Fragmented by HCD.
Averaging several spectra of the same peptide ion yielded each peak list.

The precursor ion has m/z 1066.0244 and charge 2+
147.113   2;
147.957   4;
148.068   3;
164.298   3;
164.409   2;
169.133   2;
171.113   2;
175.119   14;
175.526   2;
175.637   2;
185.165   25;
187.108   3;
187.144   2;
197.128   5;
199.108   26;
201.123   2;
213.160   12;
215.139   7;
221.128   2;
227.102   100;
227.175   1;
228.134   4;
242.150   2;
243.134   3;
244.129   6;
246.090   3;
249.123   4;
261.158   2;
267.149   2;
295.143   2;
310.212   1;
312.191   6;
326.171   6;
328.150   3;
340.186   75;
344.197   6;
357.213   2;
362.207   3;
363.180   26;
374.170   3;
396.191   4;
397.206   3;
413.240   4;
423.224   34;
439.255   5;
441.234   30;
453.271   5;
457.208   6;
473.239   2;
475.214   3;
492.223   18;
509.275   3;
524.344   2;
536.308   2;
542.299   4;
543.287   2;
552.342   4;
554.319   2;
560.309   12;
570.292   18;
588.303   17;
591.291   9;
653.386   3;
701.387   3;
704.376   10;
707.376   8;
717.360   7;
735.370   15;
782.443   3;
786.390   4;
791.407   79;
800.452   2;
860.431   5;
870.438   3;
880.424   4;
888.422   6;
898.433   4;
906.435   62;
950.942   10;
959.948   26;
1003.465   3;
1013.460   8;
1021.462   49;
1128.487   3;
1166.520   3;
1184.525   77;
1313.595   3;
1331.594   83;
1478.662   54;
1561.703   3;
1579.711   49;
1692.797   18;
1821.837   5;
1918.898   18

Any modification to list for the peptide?
Yes. To be listed: deamidation on N11.

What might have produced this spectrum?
{"IVPELTFFYDN[Deamidated]SLVEGMR": 0.99}

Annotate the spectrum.
int(VP-CO) (169.133) | y1 (175.119) | a2 (185.165) | int(LT-CO) (187.144) | int(VP) (197.128) | int(PE-CO) (199.108) | int(SL) (201.123) | b2 (213.160) | int(LT) (215.139) | int(TF-CO) (221.128) | int(PE) (227.102) | int(EL) (243.134) | int(TF) (249.123) | int(FF-CO) (267.149) | int(FF) (295.143) | b3 (310.212) | int(VPE) (326.171) | int(PEL) (340.186) | int(LTF-H2O) (344.197) | int(LTF) (362.207) | y3 (363.180) | int(TFF) (396.191) | b4 (439.255) | int(PELT) (441.234) | y4 (492.223) | int(LTFF) (509.275) | a5 (524.344) | b5 (552.342) | int(PELTF) (588.303) | y5 (591.291) | b6 (653.386) | y6 (704.376) | int(PELTFF) (735.370) | b7-H2O (782.443) | y7 (791.407) | b7 (800.452) | y8-H2O (888.422) | y8 (906.435) | y16-H2O²⁺ (950.942) | y16²⁺ (959.948) | y9 (1021.462) | y10-H2O (1166.520) | y10 (1184.525) | y11 (1331.594) | y12 (1478.662) | y13-H2O (1561.703) | y13 (1579.711) | y14 (1692.797) | y15 (1821.837) | y16 (1918.898)

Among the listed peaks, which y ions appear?
y1, y3, y4, y5, y6, y7, y8, y9, y10, y11, y12, y13, y14, y15 and y16.

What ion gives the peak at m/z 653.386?
The ion b6 accounts for m/z 653.386: the first 6 residues (IVPELT), charge 1+.

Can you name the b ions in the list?
b2, b3, b4, b5, b6 and b7.